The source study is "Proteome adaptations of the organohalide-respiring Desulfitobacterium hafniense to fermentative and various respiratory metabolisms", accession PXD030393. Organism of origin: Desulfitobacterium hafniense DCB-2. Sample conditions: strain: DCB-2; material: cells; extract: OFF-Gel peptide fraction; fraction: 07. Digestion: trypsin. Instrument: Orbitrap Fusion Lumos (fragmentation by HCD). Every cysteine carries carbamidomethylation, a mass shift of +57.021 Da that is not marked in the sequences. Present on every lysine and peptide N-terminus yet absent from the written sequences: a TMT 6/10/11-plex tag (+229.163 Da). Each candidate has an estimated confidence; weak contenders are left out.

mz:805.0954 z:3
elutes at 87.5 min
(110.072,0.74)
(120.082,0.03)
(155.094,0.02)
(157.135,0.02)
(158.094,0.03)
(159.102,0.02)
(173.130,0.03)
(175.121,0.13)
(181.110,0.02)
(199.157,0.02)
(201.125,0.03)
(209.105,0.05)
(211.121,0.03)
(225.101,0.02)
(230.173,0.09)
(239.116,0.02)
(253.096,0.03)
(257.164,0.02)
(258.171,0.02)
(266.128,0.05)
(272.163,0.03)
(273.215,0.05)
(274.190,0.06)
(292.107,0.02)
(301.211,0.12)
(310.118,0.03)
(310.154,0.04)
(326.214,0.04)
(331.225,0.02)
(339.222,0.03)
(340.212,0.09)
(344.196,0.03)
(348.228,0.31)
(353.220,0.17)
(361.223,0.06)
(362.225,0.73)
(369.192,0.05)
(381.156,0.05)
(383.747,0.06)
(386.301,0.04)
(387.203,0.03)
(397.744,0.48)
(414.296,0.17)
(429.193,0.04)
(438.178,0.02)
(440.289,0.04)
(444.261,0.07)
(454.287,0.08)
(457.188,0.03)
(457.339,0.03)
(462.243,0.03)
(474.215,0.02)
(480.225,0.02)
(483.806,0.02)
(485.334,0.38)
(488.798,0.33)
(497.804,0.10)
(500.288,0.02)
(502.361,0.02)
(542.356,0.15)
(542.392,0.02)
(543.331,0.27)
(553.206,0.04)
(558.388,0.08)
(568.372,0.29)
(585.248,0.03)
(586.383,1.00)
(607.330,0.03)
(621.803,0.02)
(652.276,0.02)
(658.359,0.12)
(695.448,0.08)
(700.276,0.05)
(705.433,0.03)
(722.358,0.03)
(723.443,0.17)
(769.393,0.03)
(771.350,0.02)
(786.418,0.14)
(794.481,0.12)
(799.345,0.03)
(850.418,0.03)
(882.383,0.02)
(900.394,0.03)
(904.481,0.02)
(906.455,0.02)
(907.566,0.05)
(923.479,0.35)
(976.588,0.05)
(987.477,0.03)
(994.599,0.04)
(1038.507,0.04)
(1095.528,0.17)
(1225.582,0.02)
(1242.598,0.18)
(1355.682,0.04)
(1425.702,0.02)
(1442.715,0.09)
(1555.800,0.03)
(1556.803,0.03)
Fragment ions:
* 110.07 = immonium H
* 120.08 = immonium F
* 158.09 = y(1)-NH3
* 173.13 = internal LS-CO
* 175.12 = y(1)
* 181.11 = internal HA-CO
* 201.13 = internal LS
* 209.11 = internal HA
* 211.12 = internal TH-CO
* 225.10 = internal DH-CO
* 230.17 = cleaved tag
* 239.12 = internal TH
* 253.10 = internal DH
* 257.16 = y(2)-NH3
* 266.13 = internal HQ
* 272.16 = internal ALS
* 273.22 = a(1)
* 274.19 = y(2)
* 301.21 = b(1)
* 310.12 = internal GDH
* 310.15 = internal ATH
* 344.20 = y(3)-NH3
* 353.22 = b(5)-H2O++
* 361.22 = y(3)
* 362.23 = b(5)++
* 381.16 = internal DHQ
* 386.30 = a(2)
* 397.74 = b(6)++
* 414.30 = b(2)
* 438.18 = internal GDHQ
* 444.26 = y(4)-CH4SO
* 454.29 = b(7)++
* 457.19 = internal FGDH
* 457.34 = a(3)
* 480.23 = internal HQDV
* 485.33 = b(3)
* 488.80 = b(8)-H2O++
* 497.80 = b(8)++
* 543.33 = y(5)-CH4SO
* 558.39 = a(4)
* 568.37 = b(4)-H2O
* 586.38 = b(4)
* 607.33 = y(5)
* 658.36 = y(6)-CH4SO
* 695.45 = a(5)
* 705.43 = b(5)-H2O
* 722.36 = y(6)
* 723.44 = b(5)
* 786.42 = y(7)-CH4SO
* 794.48 = b(6)
* 850.42 = y(7)
* 907.57 = b(7)
* 923.48 = y(8)-CH4SO
* 976.59 = b(8)-H2O
* 987.48 = y(8)
* 994.60 = b(8)
* 1038.51 = y(9)-CH4SO
* 1095.53 = y(10)-CH4SO
* 1242.60 = y(11)-CH4SO
* 1355.68 = y(12)-CH4SO
* 1442.72 = y(13)-CH4SO
* 1555.80 = y(14)-CH4SO
* 1556.80 = y(14)-CH4SO iso1
Possible sequences: {"ALATHALSIFGDHQDVM(+15.99)SVR": 0.99}
Mods: oxidation on M17
Formula: C102[13C]4H170N29[15N]O32S
Theoretical neutral mass: 2412.2423 Da
Precursor error: +9.2 ppm
Explained intensity: 84%
Backbone bonds with an ion: 15 of 19
Residues whose order the peaks leave open: I9-D12, V16-M17